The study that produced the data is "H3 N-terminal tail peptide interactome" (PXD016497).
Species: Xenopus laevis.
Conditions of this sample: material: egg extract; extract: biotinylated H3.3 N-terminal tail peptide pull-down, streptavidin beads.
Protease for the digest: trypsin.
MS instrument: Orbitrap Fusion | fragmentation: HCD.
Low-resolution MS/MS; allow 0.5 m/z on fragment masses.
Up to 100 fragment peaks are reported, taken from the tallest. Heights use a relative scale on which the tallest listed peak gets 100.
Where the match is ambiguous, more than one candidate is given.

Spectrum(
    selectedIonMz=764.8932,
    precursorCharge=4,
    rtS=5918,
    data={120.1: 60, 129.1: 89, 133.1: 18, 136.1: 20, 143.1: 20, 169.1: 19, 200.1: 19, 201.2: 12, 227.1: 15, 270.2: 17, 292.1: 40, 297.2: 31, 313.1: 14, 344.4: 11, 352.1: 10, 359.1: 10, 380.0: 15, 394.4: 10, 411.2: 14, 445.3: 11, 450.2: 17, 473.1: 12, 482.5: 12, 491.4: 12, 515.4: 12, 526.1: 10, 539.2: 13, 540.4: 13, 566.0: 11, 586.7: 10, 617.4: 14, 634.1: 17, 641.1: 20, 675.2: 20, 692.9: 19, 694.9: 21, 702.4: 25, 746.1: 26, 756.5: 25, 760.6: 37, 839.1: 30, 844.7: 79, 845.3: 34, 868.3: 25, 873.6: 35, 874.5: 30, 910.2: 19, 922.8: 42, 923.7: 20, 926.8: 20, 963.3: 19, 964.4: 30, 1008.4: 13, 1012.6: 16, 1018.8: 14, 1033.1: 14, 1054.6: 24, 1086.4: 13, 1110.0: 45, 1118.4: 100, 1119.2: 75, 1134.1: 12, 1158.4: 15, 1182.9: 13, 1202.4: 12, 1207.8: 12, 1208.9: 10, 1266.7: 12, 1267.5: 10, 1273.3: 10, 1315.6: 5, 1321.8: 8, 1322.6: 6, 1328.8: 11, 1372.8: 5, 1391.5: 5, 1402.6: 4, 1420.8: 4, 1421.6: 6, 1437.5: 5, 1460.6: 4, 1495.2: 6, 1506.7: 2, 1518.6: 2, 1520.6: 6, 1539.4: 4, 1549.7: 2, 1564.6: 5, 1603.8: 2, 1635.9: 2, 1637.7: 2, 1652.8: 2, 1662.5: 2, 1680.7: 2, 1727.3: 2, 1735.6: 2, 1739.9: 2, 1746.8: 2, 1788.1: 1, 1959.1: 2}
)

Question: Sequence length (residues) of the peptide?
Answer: The peptide is 26 residues long.

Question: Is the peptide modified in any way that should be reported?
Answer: None to report.

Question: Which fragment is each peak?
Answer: 450.2: y3; 702.4: y5; 963.3: y7; 482.5: y7^2; 1207.8: y9; 1321.8: y10; 1420.8: y11; 675.2: y16^3; 1118.4: y18^2; 746.1: y18^3; 844.7: y21^3; 873.6: y22^3; 922.8: y23^3; 292.1: b3; 526.1: b5; 129.1: y1-H2O; 1402.6: y11-H2O; 1520.6: b14-NH3; 411.2: a4; 120.1: F immonium; 1208.9: y9 M+1; 1322.6: y10 M+1

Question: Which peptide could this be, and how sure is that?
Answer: SGFFSPAKPDLFKDVVNMLFNHDRFK (0.99)

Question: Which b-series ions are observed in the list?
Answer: b3 and b5.

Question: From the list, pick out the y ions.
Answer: y3, y5, y7, y9, y10, y11, y16, y18, y21, y22 and y23.

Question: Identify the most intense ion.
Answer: m/z 1118.4: y18^2, the last 18 residues (PDLFKDVVNMLFNHDRFK), charge 2+.